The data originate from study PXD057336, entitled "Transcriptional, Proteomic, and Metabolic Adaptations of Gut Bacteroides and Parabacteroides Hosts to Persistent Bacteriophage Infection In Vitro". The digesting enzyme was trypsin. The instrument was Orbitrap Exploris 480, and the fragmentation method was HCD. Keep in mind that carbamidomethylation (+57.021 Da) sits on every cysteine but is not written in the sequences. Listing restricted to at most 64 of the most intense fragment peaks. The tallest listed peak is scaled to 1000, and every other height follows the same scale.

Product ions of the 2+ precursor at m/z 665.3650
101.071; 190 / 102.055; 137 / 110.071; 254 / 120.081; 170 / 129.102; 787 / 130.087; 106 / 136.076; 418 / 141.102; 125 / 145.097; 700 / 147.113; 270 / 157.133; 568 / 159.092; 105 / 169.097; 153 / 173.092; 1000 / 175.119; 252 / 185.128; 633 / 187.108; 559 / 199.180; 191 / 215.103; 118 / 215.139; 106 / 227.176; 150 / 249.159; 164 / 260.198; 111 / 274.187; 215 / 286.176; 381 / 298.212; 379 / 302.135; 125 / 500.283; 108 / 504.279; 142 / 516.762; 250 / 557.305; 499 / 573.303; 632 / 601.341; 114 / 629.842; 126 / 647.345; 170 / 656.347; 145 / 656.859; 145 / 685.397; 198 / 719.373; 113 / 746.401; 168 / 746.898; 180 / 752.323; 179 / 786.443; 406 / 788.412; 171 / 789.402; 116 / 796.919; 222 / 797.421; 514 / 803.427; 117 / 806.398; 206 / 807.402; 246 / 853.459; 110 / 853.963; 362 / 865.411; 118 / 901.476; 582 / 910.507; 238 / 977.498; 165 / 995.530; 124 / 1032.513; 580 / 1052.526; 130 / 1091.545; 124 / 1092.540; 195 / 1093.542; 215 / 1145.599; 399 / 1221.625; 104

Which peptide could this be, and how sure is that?
AILMDTKGPEVR
P(correct): 99%

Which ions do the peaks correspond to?
imm E 102.055, a2 157.133, y1 175.119, b2 185.128, y2 274.187, b3 298.212, y4 500.283, y9++ 516.762, y5 557.305, y10++ 573.303, y11++ 629.842, y6 685.397, y7 786.443, y8 901.476, y9 1032.513, y10 1145.599

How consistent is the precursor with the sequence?
Using the theoretical m/z of 665.3634, one obtains an error of +2.4 ppm.

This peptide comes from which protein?
Pyruvate kinase (BT_2841, Q8A3W3, Bacteroides thetaiotaomicron), residues 60 to 71; number of other genes with the same peptide: 4.

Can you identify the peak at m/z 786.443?
It is y7 at m/z 786.443: the last 7 residues (TKGPEVR), charge 1+.

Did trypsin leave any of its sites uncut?
1 skipped, after K7.